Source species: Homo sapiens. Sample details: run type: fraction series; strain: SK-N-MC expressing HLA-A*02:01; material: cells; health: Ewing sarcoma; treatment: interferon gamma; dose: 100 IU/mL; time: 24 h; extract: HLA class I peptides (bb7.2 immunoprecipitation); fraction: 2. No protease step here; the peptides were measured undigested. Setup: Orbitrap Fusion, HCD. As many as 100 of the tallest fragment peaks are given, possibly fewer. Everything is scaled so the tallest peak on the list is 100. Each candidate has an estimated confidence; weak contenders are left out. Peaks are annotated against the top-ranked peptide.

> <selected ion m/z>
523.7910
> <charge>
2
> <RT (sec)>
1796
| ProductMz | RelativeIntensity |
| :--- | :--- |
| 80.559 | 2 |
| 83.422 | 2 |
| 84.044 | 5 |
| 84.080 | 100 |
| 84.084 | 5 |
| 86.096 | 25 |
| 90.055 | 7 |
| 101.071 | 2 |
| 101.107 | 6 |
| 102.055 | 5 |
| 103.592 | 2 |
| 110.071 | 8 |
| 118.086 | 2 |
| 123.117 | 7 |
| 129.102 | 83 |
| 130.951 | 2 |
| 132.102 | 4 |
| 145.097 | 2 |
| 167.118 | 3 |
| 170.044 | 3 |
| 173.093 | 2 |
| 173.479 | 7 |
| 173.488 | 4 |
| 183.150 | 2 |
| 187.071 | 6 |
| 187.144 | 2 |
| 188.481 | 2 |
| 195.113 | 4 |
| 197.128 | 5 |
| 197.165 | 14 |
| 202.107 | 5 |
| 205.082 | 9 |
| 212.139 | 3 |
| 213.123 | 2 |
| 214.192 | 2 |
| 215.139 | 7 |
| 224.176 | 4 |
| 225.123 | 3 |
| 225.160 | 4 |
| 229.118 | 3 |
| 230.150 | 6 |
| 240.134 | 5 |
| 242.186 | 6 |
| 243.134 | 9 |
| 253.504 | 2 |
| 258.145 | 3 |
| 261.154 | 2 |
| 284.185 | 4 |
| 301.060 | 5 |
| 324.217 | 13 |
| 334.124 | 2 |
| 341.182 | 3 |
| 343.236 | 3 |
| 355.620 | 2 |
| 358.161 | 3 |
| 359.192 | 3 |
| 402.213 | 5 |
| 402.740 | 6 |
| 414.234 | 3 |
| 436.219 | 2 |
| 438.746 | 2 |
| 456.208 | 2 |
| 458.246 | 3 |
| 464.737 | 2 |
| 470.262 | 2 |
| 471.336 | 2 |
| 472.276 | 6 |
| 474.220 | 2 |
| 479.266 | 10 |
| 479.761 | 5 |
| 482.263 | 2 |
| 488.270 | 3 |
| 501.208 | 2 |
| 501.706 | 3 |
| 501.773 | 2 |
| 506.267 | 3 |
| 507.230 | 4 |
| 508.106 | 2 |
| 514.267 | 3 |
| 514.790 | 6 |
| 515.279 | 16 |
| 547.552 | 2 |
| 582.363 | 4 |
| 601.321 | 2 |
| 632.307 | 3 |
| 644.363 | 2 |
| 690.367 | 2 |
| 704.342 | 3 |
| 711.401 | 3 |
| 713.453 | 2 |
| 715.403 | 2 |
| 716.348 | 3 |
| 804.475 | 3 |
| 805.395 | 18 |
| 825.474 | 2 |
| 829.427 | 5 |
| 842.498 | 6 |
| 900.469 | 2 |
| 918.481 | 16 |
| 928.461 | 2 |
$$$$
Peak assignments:
90.06	y1
205.08	y2
334.12	y3
704.34	y6
805.40	y7
918.48	y8
242.19	b2
343.24	b3
471.34	b4
713.45	b6
842.50	b7
479.27	b8++
187.07	y2-H2O
900.47	y8-H2O
224.18	b2-H2O
225.16	b2-NH3
582.36	b5-H2O
825.47	b7-NH3
470.26	b8-H2O++
101.11	a1
214.19	a2
514.79	p-H2O++
515.28	p-NH3++
341.18	int(TKE-H2O)
358.16	int(LED)
359.19	int(TKE)
472.28	int(LTKE)
84.04	imm E-H2O
84.08	imm K-NH3
86.10	imm L/I
102.06	imm E
Proposed peptide: KLTKELEDA
Estimated probability: 0.99
Monoisotopic mass: 1045.5655 Da
Precursor error: +1.8 ppm
Intensity explained: 47%
Source protein: Protein diaphanous homolog 1 (DIAPH1, O60610)
Residues: 550-558
Taxon: Homo sapiens
Residues whose order the peaks leave open: E5-L6